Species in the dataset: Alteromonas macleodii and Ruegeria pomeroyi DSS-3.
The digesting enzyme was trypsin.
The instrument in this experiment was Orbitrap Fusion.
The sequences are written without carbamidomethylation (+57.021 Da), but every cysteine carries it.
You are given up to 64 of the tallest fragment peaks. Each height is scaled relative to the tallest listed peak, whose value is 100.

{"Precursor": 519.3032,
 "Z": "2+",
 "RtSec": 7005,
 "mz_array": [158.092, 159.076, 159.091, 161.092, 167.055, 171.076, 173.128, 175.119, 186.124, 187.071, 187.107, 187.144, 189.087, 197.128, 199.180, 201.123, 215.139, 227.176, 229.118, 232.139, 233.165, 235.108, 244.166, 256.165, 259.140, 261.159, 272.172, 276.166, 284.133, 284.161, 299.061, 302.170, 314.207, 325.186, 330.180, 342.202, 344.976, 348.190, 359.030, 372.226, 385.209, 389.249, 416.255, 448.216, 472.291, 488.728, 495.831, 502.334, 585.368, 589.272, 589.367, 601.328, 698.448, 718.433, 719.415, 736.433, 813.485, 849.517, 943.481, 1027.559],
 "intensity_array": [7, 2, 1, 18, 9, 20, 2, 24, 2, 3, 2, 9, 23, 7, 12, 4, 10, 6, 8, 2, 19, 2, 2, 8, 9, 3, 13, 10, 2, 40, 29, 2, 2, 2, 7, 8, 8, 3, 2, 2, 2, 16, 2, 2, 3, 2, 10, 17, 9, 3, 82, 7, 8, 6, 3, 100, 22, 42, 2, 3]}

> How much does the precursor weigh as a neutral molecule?
1036.592 Da, which is the difference m/z − 1.00728 multiplied by 2.

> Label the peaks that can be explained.
* 158.092 = y1-NH3+
* 161.092 = a2+
* 171.076 = b2-H2O+
* 173.128 = int SL-CO
* 175.119 = y1+
* 187.144 = int TL-CO
* 189.087 = b2+
* 197.128 = int TL-H2O
* 199.180 = int LL-CO
* 201.123 = int SL
* 215.139 = int TL
* 227.176 = int LL
* 233.165 = int LF-CO
* 235.108 = int FS
* 259.140 = y2-NH3+
* 261.159 = int LF
* 276.166 = y2+
* 284.161 = b3-H2O+
* 302.170 = b3+
* 314.207 = int SLL
* 330.180 = int LFS-H2O
* 348.190 = int LFS
* 372.226 = y3-NH3+
* 389.249 = y3+
* 416.255 = y7-H2O++
* 502.334 = y4+
* 589.367 = y5+
* 719.415 = y6-NH3+
* 736.433 = y6+
* 849.517 = y7+

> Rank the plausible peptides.
STLFSLLTR
Conf.: confident

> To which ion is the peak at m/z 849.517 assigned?
The peak at m/z 849.517 belongs to y7+, i.e. the last 7 residues (LFSLLTR), charge 1+.

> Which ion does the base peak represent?
mz=736.433; ion=y6+; description=the last 6 residues (FSLLTR), charge 1+